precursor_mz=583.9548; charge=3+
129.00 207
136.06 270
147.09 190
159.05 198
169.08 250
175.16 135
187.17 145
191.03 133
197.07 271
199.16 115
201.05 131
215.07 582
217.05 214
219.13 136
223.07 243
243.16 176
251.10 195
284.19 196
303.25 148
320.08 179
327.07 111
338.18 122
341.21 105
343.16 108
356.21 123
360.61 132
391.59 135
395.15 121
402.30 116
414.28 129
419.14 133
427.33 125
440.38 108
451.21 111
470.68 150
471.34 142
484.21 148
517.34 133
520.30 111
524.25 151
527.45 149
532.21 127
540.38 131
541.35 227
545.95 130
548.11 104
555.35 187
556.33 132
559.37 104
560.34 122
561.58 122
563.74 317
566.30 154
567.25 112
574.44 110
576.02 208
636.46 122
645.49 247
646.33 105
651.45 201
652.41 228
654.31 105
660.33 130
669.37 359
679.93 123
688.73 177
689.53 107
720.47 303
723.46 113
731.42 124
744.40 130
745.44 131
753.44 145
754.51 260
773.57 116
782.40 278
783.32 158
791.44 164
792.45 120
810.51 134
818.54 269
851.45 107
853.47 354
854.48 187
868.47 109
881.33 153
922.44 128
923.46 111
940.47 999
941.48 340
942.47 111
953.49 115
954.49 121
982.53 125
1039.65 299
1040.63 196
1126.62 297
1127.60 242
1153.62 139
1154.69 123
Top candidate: ELMSYSVSAIQEQHK
P(correct): 99%
Modified residues: none | Chemical formula: C75H120N20O26S | Monoisotopic mass: 1748.8403 Da | Precursor error: +1.3 ppm | Bonds covered: 11 of 14 | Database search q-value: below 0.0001 | Protein: Probable protein phosphatase 2C 80 (At5g66720, Q9LVQ8) | Species: Arabidopsis thaliana | Neutral mass: 1748.843 Da | Stretches of unproven order: E1-L2, M3-S4, E12-Q13
Ions assigned: immonium Y at 136.06, y1 at 147.09, a2 at 215.07, b2 at 243.16, y2 at 284.19, b3-H2O or b6 2+ at 356.21, y7 2+ at 427.33, y8 2+ at 470.68, y9 2+ at 520.30, y4-NH3 at 524.25, y4 at 541.35, y10 2+ at 563.74, y11 2+ at 645.49, y5 at 669.37, y13 2+ at 754.51, y6 at 782.40, y6 isotope at 783.32, y7 at 853.47, y7 isotope at 854.48, y8 at 940.47, y8 isotope at 941.48, y9 at 1039.65, y9 isotope at 1040.63, y10 at 1126.62, y10 isotope at 1127.60

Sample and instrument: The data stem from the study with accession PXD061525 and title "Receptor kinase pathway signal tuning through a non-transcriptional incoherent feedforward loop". Source organism: Arabidopsis thaliana. Conditions of this sample: treatment: CLE45 peptide; material: roots; dose: 20 nM; time: 3 h treatment; extract: anti-GFP immunoprecipitate, gel lane 15-250 kDa. Proteins were cut into peptides with trypsin. Measurements were performed with Orbitrap Fusion as the instrument. Low-resolution MS/MS; allow 0.5 m/z on fragment masses.